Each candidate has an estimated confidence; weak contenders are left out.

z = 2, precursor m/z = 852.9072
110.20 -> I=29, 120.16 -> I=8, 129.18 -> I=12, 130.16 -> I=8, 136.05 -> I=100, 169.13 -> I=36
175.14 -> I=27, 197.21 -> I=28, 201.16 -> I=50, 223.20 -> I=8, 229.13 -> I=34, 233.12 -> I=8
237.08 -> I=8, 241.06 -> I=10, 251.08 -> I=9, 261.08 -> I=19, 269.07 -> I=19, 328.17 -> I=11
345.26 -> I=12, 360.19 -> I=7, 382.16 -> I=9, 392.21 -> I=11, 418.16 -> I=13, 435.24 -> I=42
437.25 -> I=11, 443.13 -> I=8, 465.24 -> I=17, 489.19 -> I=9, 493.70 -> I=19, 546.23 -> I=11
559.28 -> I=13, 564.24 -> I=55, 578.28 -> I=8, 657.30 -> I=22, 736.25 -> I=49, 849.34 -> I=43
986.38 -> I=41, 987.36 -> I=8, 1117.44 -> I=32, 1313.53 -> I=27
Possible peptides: {"DLYPVMHIGDEPYR": 0.99}
PTMs: none | Calculated monoisotopic mass: 1703.7977 Da | Precursor error: +1.2 ppm | Matched intensity: 71% | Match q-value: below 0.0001 | Order not shown by the fragments: D1-L2, G9-D10, P12-Y13
Fragment assignments:
- y1, 175.14
- y3, 435.24
- y4, 564.24
- y6, 736.25
- y7, 849.34
- y8, 986.38
- y8^2, 493.70
- y9, 1117.44
- y9^2, 559.28
- y11, 1313.53
- y11^2, 657.30
- b2, 229.13
- b3, 392.21
- b4, 489.19
- y3-NH3, 418.16
- y4-H2O, 546.23
- a2, 201.16
- imm(H), 110.20
- imm(Y), 136.05
- y8 iso1, 987.36

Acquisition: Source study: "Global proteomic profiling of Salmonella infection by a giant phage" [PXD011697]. In terms of species, the sample is from Salmonella phage SPN3US. Experimental condition: material: cells; medium: M9CA medium with glucose. The peptides result from digestion with trypsin. The instrument used was Orbitrap Fusion Lumos. Fragment tolerance: 0.5 m/z.